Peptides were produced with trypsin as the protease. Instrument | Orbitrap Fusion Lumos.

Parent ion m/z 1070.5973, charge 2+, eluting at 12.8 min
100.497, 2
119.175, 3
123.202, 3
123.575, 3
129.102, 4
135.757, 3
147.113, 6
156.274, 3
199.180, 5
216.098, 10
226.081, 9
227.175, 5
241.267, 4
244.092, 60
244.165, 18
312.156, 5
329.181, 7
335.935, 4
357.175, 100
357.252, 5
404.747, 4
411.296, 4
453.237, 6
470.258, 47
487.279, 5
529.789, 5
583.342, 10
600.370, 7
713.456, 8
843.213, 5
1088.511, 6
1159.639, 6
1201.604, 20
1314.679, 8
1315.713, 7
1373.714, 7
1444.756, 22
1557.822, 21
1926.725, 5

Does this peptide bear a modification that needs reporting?
No.

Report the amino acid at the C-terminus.
K, lysine.

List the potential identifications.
{"NEIIILANTTNTELKDLPK": 0.99}

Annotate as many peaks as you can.
| m/z | ion |
|---|---|
| 357.175 | b3 |
| 244.092 | b2 |
| 470.258 | b4 |
| 1444.756 | y13 |
| 1557.822 | y14 |
| 244.165 | y2 |
| 583.342 | b5 |
| 216.098 | a2 |
| 226.081 | b2-H2O |
| 713.456 | y6 |
| 329.181 | a3 |
| 1373.714 | y12 |
| 600.370 | y5 |
| 147.113 | y1 |
| 453.237 | b4-NH3 |
| 357.252 | y3 |
| 227.175 | int II |
| 199.180 | int II-CO |
| 129.102 | y1-H2O |
| 411.296 | int IILA |

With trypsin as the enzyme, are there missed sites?
Yes: after K15 (1 in all).

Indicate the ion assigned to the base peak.
For m/z 357.175, the assignment is b3: the first 3 residues (NEI), charge 1+.

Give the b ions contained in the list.
b2, b3, b4 and b5.